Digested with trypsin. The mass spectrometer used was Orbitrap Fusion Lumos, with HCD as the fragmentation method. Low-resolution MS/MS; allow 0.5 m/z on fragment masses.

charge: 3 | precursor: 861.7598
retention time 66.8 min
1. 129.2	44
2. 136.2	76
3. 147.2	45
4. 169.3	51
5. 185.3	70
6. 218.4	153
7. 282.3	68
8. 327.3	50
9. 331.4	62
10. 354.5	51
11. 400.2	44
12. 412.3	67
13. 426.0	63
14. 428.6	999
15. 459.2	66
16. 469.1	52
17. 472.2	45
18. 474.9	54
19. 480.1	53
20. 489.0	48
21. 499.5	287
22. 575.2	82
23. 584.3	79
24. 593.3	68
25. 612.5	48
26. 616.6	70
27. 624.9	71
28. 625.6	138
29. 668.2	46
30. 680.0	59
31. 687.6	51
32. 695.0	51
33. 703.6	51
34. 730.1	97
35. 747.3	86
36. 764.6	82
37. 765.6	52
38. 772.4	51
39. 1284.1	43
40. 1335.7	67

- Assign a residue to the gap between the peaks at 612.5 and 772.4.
  Difference 159.9, in line with cysteine (C) with carbamidomethylation (residue mass 160.0).

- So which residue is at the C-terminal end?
  Residue: lysine (K).

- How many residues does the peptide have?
  The peptide has 23 residues.

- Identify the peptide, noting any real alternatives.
  YDNSLK(carb)IVSNASC(cam)TTNC(cam)LAPLAK (0.90)

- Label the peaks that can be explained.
  428.6 [y4], 499.5 [y5], 218.4 [y2], 747.3 [b6-17], 764.6 [b6], 575.2 [b5-18], 593.3 [b5], 331.4 [y3], 765.6 [b6 13C], 772.4 [y7], 695.0 [y13-18^2], 489.0 [b8^2], 612.5 [y6], 147.2 [y1], 129.2 [y1-18]

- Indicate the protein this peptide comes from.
  Glyceraldehyde-3-phosphate dehydrogenase (Gapdh, P16858, Mus musculus), residues 138 to 160; number of other genes with the same peptide: 2.

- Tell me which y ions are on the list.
  y1, y2, y3, y4, y5, y6 and y7.

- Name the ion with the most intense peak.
  The ion y4 gives the peak at m/z 428.6; it corresponds to the last 4 residues (PLAK), charge 1+.